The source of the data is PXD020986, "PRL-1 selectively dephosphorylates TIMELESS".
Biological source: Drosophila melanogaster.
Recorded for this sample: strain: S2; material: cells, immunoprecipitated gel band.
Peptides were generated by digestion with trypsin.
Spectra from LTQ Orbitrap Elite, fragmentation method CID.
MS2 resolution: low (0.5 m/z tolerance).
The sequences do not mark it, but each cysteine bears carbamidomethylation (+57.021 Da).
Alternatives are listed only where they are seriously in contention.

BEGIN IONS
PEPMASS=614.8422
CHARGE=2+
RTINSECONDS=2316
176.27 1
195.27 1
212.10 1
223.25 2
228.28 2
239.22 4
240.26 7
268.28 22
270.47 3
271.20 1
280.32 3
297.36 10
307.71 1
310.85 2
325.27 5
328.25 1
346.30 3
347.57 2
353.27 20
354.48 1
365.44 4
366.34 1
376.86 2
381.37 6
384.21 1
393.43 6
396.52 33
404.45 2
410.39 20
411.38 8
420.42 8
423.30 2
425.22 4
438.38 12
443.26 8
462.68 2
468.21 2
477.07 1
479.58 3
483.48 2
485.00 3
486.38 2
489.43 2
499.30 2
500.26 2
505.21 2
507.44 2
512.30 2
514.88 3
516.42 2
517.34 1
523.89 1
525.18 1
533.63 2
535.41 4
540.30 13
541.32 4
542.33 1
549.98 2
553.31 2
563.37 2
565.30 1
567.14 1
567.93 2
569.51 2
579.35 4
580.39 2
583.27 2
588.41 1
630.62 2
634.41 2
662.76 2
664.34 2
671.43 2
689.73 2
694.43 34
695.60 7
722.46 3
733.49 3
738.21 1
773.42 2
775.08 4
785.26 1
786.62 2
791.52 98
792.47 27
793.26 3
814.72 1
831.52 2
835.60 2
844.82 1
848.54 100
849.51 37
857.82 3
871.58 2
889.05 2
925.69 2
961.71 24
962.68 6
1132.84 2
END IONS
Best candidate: PGLLGPPGPPGGGR [confident]
Modified residues: none | Monoisotopic mass: 1227.6724 Da | Cleavages seen: 7 of 13 | Observed mass: 1227.670 Da | Residues the ladder does not order: P1-L3, P7-G8, G11-R14
Assigned peaks: y10 = 848.54, y9 = 791.52, y10 M+1 = 849.51, y8 = 694.43, y9++ = 396.52, y9 M+1 = 792.47, y11 = 961.71, b3 = 268.28, a4 = 353.27, a5 = 410.39, y6 = 540.30, b5 = 438.38, y5 = 443.26, b5-H2O = 420.42, y8 M+1 = 695.60, a3 = 240.26, b4 = 381.37, y11 M+1 = 962.68, y7-H2O = 579.35, y6 M+1 = 541.32, b6 = 535.41, y4 = 346.30, a6 = 507.44, b8-H2O = 671.43, b9 = 786.62